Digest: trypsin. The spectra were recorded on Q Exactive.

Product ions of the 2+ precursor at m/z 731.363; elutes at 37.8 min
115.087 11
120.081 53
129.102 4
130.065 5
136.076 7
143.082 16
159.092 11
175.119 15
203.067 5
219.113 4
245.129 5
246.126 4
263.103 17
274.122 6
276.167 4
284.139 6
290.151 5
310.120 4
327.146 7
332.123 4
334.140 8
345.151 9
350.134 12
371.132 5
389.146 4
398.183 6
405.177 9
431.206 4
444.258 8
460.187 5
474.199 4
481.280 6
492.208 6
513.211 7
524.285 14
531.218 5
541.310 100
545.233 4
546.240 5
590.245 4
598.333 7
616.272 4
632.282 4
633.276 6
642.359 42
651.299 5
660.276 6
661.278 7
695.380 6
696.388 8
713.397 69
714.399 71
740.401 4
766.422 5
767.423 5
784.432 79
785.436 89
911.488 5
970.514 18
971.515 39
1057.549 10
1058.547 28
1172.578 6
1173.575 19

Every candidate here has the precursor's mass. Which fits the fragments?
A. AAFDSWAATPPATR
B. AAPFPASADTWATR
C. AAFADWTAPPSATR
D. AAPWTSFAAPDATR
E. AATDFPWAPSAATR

(A)
b and y ions matched: 14 for A, 3 for B, 5 for C, 3 for D and 3 for E.

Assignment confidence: 0.99
Peak labels: 115.087 is a2; 120.081 is imm(F); 143.082 is b2; 159.092 is imm(W); 175.119 is y1; 203.067 is internal-DS; 219.113 is internal-AF; 246.126 is internal-SW-CO; 263.103 is internal-FD; 274.122 is internal-SW; 276.167 is y2; 290.151 is b3; 332.123 is internal-FDS-H2O; 334.140 is internal-AFD; 350.134 is internal-FDS; 389.146 is internal-DSW; 405.177 is b4; 444.258 is y4; 460.187 is internal-DSWA; 474.199 is b5-H2O; 492.208 is b5; 524.285 is y5-NH3; 541.310 is y5; 642.359 is y6; 660.276 is b6-H2O; 695.380 is y7-H2O; 713.397 is y7; 766.422 is y8-H2O; 784.432 is y8; 970.514 is y9; 1057.549 is y10; 1172.578 is y11